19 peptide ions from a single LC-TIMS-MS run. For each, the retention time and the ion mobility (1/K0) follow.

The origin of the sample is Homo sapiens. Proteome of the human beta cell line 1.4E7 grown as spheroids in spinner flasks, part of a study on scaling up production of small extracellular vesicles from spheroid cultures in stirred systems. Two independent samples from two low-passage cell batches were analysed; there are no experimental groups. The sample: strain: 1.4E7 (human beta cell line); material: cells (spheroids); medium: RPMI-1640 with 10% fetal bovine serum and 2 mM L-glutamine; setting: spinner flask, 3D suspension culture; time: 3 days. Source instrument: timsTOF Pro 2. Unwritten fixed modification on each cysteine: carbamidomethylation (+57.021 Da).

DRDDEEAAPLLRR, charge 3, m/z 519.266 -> 1/K0 0.808, RT 15.4 min
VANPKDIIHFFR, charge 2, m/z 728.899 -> 1/K0 1.042, RT 32.2 min
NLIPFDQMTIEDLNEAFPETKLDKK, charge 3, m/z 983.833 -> 1/K0 1.052, RT 41.7 min
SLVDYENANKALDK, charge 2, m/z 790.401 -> 1/K0 1.068, RT 20.3 min
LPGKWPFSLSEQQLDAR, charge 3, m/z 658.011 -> 1/K0 0.844, RT 35.0 min
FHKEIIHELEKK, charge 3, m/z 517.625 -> 1/K0 0.788, RT 11.5 min
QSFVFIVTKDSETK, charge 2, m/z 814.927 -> 1/K0 1.078, RT 29.4 min
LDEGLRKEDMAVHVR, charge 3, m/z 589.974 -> 1/K0 0.860, RT 14.5 min
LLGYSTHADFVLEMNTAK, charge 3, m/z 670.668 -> 1/K0 0.935, RT 33.6 min
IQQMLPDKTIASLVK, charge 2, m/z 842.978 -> 1/K0 1.131, RT 32.9 min
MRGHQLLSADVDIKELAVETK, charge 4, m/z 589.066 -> 1/K0 0.896, RT 29.5 min
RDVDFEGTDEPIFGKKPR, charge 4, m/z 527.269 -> 1/K0 0.813, RT 20.7 min
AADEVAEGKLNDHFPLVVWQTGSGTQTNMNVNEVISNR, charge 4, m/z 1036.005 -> 1/K0 0.976, RT 36.7 min
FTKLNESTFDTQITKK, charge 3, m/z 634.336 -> 1/K0 0.896, RT 20.0 min
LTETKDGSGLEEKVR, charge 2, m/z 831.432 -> 1/K0 1.054, RT 10.1 min
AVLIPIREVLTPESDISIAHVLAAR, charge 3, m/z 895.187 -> 1/K0 1.123, RT 41.8 min
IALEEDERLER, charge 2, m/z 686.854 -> 1/K0 0.981, RT 17.3 min
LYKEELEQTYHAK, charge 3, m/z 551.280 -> 1/K0 0.840, RT 13.6 min
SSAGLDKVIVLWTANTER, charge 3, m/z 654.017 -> 1/K0 0.917, RT 38.6 min